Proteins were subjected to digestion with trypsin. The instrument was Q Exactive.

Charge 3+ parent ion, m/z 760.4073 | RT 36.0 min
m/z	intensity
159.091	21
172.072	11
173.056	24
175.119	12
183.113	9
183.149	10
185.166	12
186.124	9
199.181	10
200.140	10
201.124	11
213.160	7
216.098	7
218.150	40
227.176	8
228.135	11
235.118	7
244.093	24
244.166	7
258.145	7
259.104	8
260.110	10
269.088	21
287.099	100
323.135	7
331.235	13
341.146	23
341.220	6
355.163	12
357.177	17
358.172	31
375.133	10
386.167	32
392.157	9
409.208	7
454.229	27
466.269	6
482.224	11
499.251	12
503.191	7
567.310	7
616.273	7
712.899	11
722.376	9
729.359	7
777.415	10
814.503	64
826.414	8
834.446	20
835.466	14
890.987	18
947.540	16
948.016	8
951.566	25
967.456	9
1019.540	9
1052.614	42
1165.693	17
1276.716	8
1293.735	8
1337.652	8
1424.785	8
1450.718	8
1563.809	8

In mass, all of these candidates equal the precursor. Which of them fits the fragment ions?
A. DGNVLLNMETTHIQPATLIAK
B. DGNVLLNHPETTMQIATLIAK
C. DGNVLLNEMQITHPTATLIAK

Choice C, DGNVLLNEMQITHPTATLIAK. Matched b and y ions by option: 11 for A, 10 for B and 16 for C.

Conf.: secure, 99%
Peak identities:
172.072	internal GN
173.056	b(2)+
185.166	internal VL-CO
199.181	internal LL-CO
200.140	y(2)-H2O+
201.124	y(2)-NH3+
213.160	internal VL
216.098	internal NE-CO
218.150	y(2)+
227.176	internal LL
228.135	internal LN
235.118	internal HP
244.093	internal NE
259.104	a(3)+
269.088	b(3)-H2O+
287.099	b(3)+
331.235	y(3)+
341.220	internal LLN
357.177	internal LNE
358.172	a(4)+
375.133	internal NEM
386.167	b(4)+
482.224	b(5)-NH3+
499.251	b(5)+
503.191	internal NEMQ
712.899	y(13)++
777.415	y(14)++
814.503	y(8)+
834.446	y(15)++
890.987	y(16)++
947.540	y(17)++
951.566	y(9)+
1052.614	y(10)+
1165.693	y(11)+
1276.716	y(12)-NH3+
1424.785	y(13)+